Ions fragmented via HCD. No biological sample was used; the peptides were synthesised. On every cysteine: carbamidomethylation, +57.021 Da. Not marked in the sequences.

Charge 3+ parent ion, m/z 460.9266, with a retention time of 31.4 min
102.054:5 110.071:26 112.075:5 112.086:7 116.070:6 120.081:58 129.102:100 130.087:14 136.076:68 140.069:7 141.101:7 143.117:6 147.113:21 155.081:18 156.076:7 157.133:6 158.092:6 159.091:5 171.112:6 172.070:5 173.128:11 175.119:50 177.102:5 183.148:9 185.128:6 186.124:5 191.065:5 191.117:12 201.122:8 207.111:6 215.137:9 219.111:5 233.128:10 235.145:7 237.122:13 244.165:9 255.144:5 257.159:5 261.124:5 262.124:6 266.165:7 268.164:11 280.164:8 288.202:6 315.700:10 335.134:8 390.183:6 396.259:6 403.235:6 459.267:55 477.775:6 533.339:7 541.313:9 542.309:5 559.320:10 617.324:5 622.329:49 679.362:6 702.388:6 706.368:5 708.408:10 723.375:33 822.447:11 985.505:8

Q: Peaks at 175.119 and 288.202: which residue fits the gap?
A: The spacing comes out at 113.083. That corresponds to leucine or isoleucine (L/I), residue mass 113.084.

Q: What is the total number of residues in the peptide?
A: The peptide is 12 residues long.

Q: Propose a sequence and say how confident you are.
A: PGLKYVTYGNIR, confident, 99%

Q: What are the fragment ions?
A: 175.119 = y1 | 288.202 = y2 | 459.267 = y4 | 622.329 = y5 | 723.375 = y6 | 822.447 = y7 | 985.505 = y8 | 155.081 = b2 | 268.164 = b3 | 396.259 = b4 | 559.320 = b5 | 280.164 = b5++ | 158.092 = y1-NH3 | 541.313 = b5-H2O | 143.117 = int GL-CO | 171.112 = int GL | 172.070 = int GN | 173.128 = int VT-CO | 201.122 = int VT | 335.134 = int YGN | 112.086 = imm(R-NH3) | 136.076 = imm(Y)

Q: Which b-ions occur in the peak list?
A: b2, b3, b4 and b5.

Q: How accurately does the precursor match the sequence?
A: Against the calculated m/z of 460.9260, the error is +1.3 ppm.

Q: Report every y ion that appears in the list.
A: y1, y2, y4, y5, y6, y7 and y8.

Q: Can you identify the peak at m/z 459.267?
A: m/z 459.267 is labelled y4, which refers to the last 4 residues (GNIR), charge 1+.